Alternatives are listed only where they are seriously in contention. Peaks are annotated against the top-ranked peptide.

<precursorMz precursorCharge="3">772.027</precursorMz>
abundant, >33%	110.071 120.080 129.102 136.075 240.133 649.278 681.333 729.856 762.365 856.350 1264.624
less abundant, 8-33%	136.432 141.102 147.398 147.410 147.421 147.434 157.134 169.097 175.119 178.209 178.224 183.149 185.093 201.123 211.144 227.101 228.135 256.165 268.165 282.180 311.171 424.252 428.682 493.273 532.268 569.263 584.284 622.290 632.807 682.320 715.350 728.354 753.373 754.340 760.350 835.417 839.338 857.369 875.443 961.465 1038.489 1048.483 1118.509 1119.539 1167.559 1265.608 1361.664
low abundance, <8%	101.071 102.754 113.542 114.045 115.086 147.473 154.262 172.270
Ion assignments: H immonium (110.07), Y immonium (136.08), y(1) (175.12), int. LS (201.12), int. PE (227.10), b(8) 2+ (428.68), y(9) 2+ (584.28), y(10) 2+ (632.81), y(5) (649.28), y(11) 2+ (681.33), y(12) 2+ (729.86), y(6) (762.37), b(8)-NH3 (839.34), b(8) (856.35), y(7) (875.44), y(8) (1038.49), y(9) (1167.56), y(10) (1264.62), y(10) isotope (1265.61), y(11) (1361.66)
Sequence: PGHAESYNPPPEYLLSEEER
Confidence: probable, 90%
Other possibilities: none close
Mods: none
Matched intensity: 51%
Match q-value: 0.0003
Order taken from the database: P1-N8, S16-E19

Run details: Conditions of this sample: run type: standard; material: synthetic tryptic peptide pool. Instrument: Orbitrap Fusion ETD; fragmentation: HCD. Origin: chemical peptide synthesis.